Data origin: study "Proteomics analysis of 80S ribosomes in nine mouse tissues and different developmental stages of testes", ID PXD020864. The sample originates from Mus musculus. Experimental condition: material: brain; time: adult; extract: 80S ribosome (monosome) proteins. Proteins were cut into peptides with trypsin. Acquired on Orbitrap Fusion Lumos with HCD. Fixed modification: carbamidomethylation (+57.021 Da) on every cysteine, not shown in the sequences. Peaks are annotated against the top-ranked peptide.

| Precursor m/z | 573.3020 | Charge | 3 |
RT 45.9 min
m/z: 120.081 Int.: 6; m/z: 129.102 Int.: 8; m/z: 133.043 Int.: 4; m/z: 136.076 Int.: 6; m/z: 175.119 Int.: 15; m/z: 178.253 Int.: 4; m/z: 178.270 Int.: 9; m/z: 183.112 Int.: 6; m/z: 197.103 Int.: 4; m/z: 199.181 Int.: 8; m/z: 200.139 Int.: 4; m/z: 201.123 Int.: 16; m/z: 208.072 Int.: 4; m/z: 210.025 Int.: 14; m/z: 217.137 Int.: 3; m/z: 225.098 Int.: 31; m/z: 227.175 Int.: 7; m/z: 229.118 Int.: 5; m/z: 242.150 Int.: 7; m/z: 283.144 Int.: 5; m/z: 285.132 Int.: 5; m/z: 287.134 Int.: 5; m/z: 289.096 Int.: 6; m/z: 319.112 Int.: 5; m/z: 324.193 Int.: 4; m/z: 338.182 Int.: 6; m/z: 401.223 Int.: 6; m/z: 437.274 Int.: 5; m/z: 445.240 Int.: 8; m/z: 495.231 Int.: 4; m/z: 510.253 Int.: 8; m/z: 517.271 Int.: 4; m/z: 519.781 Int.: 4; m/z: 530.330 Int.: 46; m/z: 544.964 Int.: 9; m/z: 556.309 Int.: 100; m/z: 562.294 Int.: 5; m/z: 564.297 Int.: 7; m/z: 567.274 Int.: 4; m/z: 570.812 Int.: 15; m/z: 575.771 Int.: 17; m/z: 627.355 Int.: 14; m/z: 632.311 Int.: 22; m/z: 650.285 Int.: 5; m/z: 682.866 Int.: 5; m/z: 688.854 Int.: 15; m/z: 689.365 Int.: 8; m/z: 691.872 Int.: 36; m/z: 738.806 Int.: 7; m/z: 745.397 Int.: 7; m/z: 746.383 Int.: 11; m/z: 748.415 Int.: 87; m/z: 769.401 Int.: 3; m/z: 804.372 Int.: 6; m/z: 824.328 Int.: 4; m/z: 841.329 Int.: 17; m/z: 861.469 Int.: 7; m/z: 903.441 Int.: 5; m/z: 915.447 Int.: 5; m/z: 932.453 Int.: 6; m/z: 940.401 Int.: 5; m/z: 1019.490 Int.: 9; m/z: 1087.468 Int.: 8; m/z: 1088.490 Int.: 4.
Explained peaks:
  129.102 y1-H2O
  133.043 immonium C(cam)
  201.123 a2
  229.118 b2
  324.193 b3-H2O
  437.274 b4-H2O
  445.240 y4
  510.253 y9++
  564.297 b10-H2O++
  575.771 y10++
  632.311 y11++
  688.854 y12++
  745.397 y13++
  932.453 y8
  1019.490 y9
Top candidate: EVLLLMSACKQPSNK
How sure: 0.99
PTMs: only the fixed ones
Theoretical neutral mass: 1716.8903 Da
Bonds covered: 7 of 14
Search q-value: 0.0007
Species: Mus musculus
Residues whose order the peaks leave open: E1-V2, A8-Q11, P12-K15